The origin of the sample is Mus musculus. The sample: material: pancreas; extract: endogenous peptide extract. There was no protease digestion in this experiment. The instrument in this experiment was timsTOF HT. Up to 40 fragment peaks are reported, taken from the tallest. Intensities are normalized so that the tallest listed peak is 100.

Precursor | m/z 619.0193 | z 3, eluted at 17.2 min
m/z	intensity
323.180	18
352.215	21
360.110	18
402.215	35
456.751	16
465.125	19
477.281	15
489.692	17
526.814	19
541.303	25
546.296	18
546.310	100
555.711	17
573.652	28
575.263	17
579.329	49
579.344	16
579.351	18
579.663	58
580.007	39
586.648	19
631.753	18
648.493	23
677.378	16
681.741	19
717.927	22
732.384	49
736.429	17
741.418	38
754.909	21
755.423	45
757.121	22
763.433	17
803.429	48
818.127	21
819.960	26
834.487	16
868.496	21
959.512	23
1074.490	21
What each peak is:
  541.303 y(5)
  477.281 y(9)++
  526.814 y(10)++ +V
  732.384 b(6)
  803.429 b(7) +A
  402.215 b(7)++
  959.512 b(9) +VG
  754.909 b(14)++
  868.496 b(16)++ +KV
  677.378 b(13)-H2O++
  323.180 internal-KGH
Peptide call: ALRYPMAVGLNKGHKVT, probability 90%
Modifications: none
Theoretical neutral mass: 1854.0298 Da
Mass error: +3.4 ppm
Cleavages seen: 7 of 16
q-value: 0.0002
Source protein: Large ribosomal subunit protein eL36 (Rpl36, P47964)
Species: Mus musculus
Neutral mass: 1854.036 Da
Order not shown by the fragments: A1-M6, L10-K12, G13-H14, K15-V16